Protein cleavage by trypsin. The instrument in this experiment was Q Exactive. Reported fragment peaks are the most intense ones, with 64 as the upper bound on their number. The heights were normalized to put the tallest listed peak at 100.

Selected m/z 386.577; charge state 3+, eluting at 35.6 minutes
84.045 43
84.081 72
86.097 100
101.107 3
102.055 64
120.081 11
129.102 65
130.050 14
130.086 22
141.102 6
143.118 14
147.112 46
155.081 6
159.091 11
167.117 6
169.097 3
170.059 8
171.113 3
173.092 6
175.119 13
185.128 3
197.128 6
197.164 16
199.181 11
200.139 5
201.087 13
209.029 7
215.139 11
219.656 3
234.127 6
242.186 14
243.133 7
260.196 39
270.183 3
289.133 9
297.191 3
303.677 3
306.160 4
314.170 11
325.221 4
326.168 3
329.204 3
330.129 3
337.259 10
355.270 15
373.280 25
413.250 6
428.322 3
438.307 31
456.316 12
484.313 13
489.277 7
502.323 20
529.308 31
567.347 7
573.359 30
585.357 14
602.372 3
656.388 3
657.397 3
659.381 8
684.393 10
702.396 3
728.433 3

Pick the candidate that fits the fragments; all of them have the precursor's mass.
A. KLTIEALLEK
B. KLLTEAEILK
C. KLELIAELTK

B

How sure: 0.99
Marked peaks:
84.045	imm(E-18)
84.081	imm(K-17)
86.097	imm(L/I)
101.107	a1
102.055	imm(E)
129.102	y1-18
130.086	y1-17
147.112	y1
173.092	internal EA-28
197.128	internal LT-18
201.087	internal EA
215.139	internal LT
219.656	b4-18(2+)
242.186	b2
243.133	internal EI
260.196	y2
314.170	internal AEI
330.129	internal EAE
337.259	b3-18
355.270	b3
373.280	y3
428.322	a4
438.307	b4-18
456.316	b4
484.313	y4-18
502.323	y4
567.347	b5-18
573.359	y5
585.357	b5
656.388	b6
684.393	y6-18
702.396	y6